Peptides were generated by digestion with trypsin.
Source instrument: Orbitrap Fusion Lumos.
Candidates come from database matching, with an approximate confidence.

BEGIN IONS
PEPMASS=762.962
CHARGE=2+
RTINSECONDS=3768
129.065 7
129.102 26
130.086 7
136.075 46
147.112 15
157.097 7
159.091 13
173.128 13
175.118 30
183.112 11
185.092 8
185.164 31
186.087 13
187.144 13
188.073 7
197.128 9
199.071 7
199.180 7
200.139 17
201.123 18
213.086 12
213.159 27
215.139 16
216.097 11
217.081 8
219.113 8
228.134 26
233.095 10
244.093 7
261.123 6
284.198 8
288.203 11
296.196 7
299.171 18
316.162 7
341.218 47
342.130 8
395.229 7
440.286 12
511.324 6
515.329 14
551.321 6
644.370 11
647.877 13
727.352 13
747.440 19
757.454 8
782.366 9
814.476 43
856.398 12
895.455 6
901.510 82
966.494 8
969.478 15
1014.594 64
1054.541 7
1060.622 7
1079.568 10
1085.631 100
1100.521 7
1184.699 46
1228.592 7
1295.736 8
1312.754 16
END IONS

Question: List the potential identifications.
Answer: IVQVALSGLENILR
Probability: 0.99

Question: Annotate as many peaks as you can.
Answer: {"1085.631": "y(10)", "901.510": "y(8)", "1014.594": "y(9)", "341.218": "b(3)", "1184.699": "y(11)", "814.476": "y(7)", "185.164": "a(2)", "175.118": "y(1)", "213.159": "b(2)", "228.134": "internal VQ", "201.123": "internal LS", "299.171": "internal QVA", "200.139": "internal VQ-CO", "1312.754": "y(12)", "515.329": "y(4)", "173.128": "internal LS-CO", "647.877": "y(12)-H2O^2", "440.286": "b(4)", "644.370": "y(5)", "183.112": "internal LS-H2O", "288.203": "y(2)", "216.097": "internal EN-CO", "284.198": "internal VAL", "1295.736": "y(12)-NH3", "757.454": "y(6)", "244.093": "internal EN", "511.324": "b(5)"}

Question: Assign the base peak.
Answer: m/z 1085.631 is labelled y(10), which refers to the last 10 residues (ALSGLENILR), charge 1+.

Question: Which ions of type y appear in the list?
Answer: y1, y2, y4, y5, y6, y7, y8, y9, y10, y11 and y12.

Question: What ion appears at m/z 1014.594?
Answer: The ion y(9) gives the peak at m/z 1014.594; it corresponds to the last 9 residues (LSGLENILR), charge 1+.